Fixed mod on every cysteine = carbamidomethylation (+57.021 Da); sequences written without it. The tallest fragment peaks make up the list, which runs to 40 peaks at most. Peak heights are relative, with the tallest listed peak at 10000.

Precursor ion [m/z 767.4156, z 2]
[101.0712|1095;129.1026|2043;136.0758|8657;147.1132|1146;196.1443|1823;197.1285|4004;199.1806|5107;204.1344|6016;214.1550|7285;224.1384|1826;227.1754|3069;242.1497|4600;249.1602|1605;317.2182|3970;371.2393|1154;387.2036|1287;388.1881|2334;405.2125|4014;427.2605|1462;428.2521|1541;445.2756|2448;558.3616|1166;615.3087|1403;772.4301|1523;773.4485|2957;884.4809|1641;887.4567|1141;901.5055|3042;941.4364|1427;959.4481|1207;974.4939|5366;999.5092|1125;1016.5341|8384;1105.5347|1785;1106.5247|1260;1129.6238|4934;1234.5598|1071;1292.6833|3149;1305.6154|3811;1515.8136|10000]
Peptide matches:
  QLYLDQNTLQIGK (confidence 0.99)
Mods: none; Elemental formula: C68H112N18O22; Calculated monoisotopic mass: 1532.8199 Da; Taxon: Drosophila melanogaster; Observed mass: 1532.817 Da; Stretches of unproven order: Q1-L2, N7-T8
Ions assigned:
[101.0712|1095 [a1];129.1026|2043 [y1-H2O];136.0758|8657 [Y immonium];147.1132|1146 [y1];196.1443|1823 [unknown];197.1285|4004 [unknown];199.1806|5107 [unknown];204.1344|6016 [y2];214.1550|7285 [a2];224.1384|1826 [b2-H2O];227.1754|3069 [unknown];242.1497|4600 [b2];249.1602|1605 [unknown];317.2182|3970 [y3];371.2393|1154 [unknown];387.2036|1287 [b3-H2O];388.1881|2334 [b3-NH3];405.2125|4014 [b3];427.2605|1462 [unknown];428.2521|1541 [y4-NH3];445.2756|2448 [y4];558.3616|1166 [y5];615.3087|1403 [b5-H2O];772.4301|1523 [unknown];773.4485|2957 [y7];884.4809|1641 [y8-NH3];887.4567|1141 [unknown];901.5055|3042 [y8];941.4364|1427 [unknown];959.4481|1207 [b8-NH3];974.4939|5366 [unknown];999.5092|1125 [y9-NH3];1016.5341|8384 [y9];1105.5347|1785 [unknown];1106.5247|1260 [unknown];1129.6238|4934 [y10];1234.5598|1071 [unknown];1292.6833|3149 [y11];1305.6154|3811 [unknown];1515.8136|10000 [unknown]]
Another precursor seems to contribute: LIAEMSDINELQR, charge 2, m/z 766.39; its peaks: b2 227.18, y6 772.43, y7 887.46, y8 974.49, y9 1105.53, y11 1305.62

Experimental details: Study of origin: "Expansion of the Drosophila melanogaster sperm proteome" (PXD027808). The origin of the sample is Drosophila melanogaster. Recorded for this sample: strain: w1118; material: sperm from seminal vesicles; time: 7 days old; medium: cornmeal medium. Peptides were produced with trypsin as the protease. Measured on Q Exactive.